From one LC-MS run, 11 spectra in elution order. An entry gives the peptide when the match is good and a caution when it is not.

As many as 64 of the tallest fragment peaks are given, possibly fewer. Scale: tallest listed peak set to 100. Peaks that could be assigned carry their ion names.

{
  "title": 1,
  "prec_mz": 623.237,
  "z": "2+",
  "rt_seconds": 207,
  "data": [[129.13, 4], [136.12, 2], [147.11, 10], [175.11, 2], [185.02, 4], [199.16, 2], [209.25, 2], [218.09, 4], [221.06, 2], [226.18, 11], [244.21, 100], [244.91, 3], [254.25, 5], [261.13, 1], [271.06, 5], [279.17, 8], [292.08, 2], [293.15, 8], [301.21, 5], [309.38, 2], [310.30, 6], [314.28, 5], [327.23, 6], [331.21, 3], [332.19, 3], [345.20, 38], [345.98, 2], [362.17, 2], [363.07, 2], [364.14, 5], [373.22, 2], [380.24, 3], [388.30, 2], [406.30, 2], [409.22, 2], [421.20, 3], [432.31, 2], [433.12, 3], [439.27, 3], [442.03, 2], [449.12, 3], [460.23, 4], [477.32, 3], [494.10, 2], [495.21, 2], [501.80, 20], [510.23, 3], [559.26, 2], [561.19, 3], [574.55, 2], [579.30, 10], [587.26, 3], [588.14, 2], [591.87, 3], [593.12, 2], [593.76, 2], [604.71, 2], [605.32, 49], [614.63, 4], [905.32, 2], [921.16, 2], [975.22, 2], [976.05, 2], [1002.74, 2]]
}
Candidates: unassigned
Observed mass: 1244.459 Da

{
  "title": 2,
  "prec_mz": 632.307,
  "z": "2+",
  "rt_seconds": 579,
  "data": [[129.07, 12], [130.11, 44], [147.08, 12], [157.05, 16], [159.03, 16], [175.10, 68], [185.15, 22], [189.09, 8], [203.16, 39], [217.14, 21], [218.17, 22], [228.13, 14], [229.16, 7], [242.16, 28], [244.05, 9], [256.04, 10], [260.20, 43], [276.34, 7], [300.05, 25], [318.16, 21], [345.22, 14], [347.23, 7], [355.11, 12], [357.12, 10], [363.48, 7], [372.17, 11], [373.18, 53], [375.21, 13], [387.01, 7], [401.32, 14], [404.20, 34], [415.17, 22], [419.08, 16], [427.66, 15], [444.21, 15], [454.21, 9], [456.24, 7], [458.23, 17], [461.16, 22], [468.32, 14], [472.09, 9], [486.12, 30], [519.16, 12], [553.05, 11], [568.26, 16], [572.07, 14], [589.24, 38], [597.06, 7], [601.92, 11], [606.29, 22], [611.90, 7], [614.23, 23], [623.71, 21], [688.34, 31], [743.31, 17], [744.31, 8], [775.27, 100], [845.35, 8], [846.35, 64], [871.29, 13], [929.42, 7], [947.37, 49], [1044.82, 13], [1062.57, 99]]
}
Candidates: no reliable match
Observed mass: 1262.599 Da

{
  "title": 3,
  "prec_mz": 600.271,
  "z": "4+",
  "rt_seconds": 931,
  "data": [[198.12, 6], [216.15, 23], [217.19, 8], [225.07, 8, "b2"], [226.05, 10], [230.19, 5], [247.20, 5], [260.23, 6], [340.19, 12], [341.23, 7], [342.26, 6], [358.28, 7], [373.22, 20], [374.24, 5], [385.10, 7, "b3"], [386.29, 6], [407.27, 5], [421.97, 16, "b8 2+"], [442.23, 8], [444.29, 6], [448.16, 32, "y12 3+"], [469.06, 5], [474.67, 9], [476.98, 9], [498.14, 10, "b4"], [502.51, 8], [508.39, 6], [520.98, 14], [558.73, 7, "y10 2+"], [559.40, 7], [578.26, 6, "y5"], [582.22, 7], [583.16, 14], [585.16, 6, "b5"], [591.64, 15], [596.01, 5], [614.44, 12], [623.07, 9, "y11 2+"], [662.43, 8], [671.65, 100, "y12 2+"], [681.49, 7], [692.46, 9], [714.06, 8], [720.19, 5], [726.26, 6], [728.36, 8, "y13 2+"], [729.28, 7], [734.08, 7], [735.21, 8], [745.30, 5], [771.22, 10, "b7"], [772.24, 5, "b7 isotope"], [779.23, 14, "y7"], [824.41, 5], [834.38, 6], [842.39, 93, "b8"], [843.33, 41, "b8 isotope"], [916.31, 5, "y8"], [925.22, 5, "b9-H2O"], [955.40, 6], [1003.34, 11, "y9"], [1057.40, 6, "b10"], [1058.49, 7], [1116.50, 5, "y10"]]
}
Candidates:
  SHC[+57.0215]LSEGATNPQISHSNSMQGR - 0.99
Monoisotopic mass: 2397.0550 Da; Intensity explained: 54%; Taxon: Homo sapiens; Observed mass: 2397.055 Da; Order taken from the database: S1-H2, E6-G7, S16-N17, S18-R22

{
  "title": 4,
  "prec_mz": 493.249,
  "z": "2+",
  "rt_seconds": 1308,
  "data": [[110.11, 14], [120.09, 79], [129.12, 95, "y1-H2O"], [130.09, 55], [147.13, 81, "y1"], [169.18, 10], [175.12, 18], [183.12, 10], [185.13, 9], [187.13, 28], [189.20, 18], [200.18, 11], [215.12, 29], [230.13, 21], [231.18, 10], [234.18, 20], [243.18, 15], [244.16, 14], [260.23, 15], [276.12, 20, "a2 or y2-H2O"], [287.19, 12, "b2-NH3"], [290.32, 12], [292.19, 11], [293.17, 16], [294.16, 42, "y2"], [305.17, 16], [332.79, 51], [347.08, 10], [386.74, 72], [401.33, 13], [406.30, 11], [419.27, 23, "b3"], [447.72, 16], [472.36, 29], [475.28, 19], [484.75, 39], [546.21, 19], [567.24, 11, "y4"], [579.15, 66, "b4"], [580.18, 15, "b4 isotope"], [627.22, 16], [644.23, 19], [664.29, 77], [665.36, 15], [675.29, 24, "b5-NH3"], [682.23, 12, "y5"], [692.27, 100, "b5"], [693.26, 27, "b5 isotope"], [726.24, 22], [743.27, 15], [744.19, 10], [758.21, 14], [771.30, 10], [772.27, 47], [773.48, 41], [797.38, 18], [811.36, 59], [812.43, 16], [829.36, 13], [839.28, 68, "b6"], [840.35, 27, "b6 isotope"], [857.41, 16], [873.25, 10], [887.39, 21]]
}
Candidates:
  FRDC[+57.0215]LFK - 0.60
Observed mass: 984.483 Da

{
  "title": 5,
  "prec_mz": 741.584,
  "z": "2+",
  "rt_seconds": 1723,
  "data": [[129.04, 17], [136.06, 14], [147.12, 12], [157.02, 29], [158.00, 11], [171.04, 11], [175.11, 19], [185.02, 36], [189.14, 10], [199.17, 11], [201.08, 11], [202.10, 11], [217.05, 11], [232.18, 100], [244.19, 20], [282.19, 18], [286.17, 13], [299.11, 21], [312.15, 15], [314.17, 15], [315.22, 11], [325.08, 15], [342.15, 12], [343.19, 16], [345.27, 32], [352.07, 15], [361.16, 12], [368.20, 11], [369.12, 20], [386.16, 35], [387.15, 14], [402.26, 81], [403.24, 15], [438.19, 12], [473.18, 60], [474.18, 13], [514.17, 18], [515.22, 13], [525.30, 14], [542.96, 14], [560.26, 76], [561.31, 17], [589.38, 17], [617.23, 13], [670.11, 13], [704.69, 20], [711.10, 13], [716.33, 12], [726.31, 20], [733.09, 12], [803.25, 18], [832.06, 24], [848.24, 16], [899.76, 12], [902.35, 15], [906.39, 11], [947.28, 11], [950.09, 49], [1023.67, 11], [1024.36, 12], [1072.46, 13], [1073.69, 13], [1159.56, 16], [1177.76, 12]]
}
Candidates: not identified
Observed mass: 1481.153 Da

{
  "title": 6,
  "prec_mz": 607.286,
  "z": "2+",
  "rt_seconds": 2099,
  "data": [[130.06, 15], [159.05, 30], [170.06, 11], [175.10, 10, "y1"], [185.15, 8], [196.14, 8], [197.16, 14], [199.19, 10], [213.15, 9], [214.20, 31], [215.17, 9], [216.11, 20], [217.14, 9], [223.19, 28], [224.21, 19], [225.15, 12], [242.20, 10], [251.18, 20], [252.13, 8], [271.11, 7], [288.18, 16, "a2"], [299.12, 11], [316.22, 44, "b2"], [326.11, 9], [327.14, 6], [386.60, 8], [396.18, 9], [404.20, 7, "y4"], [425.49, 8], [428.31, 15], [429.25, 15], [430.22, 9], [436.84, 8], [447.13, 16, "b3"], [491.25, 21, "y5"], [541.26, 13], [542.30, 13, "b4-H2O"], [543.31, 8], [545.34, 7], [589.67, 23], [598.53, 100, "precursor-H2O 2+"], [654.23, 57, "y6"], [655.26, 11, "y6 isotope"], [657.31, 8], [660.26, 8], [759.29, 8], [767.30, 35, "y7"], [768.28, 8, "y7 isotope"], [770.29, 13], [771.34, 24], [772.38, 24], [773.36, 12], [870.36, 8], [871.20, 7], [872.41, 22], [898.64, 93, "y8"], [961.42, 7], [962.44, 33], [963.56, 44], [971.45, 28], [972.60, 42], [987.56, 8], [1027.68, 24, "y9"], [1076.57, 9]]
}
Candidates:
  WEMIYSGATR - 0.99
Monoisotopic mass: 1212.5597 Da; Intensity explained: 38%; Taxon: Homo sapiens; Observed mass: 1212.557 Da; Order taken from the database: G7-T9

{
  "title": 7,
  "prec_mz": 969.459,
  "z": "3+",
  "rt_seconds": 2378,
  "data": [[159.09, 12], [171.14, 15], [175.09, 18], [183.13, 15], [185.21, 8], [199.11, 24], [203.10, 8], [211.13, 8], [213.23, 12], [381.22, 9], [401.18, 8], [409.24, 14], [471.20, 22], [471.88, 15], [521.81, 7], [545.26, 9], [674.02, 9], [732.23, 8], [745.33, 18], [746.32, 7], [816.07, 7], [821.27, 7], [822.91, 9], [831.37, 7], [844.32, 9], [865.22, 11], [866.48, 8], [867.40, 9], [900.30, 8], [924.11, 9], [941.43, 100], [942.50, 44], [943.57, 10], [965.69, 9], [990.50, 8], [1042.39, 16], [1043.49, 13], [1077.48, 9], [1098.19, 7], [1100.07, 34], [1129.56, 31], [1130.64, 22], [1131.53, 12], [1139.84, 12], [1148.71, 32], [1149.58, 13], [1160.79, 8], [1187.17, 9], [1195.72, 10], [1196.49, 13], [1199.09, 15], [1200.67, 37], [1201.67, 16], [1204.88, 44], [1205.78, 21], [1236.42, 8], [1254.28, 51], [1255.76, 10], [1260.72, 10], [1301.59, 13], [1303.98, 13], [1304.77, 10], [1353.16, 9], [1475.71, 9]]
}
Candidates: unassigned
Observed mass: 2905.355 Da

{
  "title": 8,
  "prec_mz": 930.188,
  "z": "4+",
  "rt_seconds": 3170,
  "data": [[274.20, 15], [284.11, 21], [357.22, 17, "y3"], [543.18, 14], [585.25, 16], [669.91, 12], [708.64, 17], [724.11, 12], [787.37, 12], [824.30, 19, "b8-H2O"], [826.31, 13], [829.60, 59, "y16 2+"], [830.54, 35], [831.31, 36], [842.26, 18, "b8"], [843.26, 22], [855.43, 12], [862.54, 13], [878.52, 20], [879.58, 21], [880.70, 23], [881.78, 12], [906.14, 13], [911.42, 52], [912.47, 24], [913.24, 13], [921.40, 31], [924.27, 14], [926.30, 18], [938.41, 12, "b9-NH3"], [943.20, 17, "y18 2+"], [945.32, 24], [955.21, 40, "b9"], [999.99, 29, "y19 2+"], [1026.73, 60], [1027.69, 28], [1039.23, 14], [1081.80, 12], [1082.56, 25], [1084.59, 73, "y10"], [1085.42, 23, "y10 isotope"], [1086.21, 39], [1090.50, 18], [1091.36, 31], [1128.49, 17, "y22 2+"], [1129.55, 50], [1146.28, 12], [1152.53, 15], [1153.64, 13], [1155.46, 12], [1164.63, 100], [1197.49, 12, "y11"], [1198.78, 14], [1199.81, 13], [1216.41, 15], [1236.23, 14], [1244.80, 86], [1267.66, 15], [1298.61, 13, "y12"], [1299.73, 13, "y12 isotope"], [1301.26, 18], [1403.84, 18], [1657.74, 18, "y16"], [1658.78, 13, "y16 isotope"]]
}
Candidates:
  SQHTDDSALC[+57.0215]M[+15.9949]SLSGLNQVGC[+57.0215]AATLPHSSAFTPLK - 0.90
Monoisotopic mass: 3716.7233 Da; Intensity explained: 26%; Taxon: Homo sapiens; Observed mass: 3716.723 Da; Order taken from the database: S1-A8, C10-L13, S14-L16, Q18-V19, G20-A23, P26-T32, P33-K35

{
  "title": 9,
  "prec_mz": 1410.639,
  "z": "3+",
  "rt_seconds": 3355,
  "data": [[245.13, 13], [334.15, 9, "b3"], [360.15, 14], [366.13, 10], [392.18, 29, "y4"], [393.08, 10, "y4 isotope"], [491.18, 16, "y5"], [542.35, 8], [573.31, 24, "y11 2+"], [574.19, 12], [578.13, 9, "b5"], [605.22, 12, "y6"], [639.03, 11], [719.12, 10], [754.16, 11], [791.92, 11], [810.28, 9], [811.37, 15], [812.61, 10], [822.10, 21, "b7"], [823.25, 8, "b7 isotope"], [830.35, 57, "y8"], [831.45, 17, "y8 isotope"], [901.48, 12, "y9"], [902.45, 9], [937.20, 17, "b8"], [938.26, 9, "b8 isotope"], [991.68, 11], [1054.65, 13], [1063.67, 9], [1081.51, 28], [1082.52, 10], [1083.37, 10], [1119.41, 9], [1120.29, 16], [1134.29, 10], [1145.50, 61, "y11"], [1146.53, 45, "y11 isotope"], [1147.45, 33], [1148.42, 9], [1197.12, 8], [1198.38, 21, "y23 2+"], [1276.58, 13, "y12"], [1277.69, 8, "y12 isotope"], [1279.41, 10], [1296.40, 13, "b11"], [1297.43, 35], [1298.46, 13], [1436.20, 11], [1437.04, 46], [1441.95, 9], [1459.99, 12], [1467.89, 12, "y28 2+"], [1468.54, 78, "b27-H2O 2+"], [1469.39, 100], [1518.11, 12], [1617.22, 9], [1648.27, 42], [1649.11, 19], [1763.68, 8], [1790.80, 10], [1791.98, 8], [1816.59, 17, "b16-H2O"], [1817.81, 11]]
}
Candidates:
  AFDEDEDDPYVPMRPGVATPLVSSSDYMPM[+15.9949]APQNVSASK - 0.90
Monoisotopic mass: 4228.8915 Da; Intensity explained: 44%; Taxon: Homo sapiens; Observed mass: 4228.895 Da; Order taken from the database: A1-D3, E4-D5, E6-D7, P9-V11, P12-G16, V17-Y27, P29-M30, P32-Q33, S36-K39

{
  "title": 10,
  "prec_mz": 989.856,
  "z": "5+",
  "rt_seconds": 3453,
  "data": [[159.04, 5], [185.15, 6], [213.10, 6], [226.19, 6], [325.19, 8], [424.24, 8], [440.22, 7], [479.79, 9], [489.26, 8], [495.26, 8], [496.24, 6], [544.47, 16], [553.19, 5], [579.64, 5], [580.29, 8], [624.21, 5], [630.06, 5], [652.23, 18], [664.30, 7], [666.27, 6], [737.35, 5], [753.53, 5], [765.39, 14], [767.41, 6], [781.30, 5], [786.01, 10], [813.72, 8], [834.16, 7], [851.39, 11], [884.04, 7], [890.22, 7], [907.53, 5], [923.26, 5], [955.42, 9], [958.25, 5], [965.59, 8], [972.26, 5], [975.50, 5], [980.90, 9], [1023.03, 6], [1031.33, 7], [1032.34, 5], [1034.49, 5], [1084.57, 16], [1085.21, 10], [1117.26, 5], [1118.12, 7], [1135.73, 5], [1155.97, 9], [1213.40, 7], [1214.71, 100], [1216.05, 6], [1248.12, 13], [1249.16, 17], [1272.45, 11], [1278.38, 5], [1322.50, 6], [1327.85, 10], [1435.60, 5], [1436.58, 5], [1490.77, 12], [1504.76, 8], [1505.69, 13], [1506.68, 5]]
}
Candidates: not identified
Observed mass: 4944.244 Da

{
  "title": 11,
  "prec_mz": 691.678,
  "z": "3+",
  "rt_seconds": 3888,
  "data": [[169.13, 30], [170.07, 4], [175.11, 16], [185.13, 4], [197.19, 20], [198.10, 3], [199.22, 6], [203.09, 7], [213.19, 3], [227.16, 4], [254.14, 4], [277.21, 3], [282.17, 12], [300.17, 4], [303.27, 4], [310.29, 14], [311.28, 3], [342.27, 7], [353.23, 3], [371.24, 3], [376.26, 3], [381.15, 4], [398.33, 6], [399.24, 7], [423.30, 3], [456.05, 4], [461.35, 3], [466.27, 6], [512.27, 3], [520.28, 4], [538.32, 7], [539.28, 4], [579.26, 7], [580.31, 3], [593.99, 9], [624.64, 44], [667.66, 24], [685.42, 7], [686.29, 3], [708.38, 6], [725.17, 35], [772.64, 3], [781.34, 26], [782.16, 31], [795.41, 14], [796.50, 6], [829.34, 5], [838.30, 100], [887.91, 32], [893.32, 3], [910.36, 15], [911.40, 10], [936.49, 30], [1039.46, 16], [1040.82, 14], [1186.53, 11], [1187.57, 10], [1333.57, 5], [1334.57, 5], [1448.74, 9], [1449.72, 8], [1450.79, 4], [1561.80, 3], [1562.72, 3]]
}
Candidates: no reliable match
Observed mass: 2072.012 Da

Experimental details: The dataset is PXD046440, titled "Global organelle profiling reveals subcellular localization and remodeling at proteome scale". The study covers Homo sapiens and Human coronavirus OC43. The study maps the subcellular location of human proteins by immuno-capture of organelles and subcellular structures from HEK293 cells carrying CRISPR-introduced endogenous tags, followed by mass spectrometry. It also profiles how protein localization changes after infection with coronavirus OC43. A centrifugation-based nuclear/organelle/cytosol fractionation complements the immunoprecipitations. Experimental condition: strain: HEK293; material: cells. Proteolysis was carried out with trypsin. Instrument used: Orbitrap Fusion Lumos. Fragmentation used: HCD. MS2 resolution: low (0.5 m/z tolerance).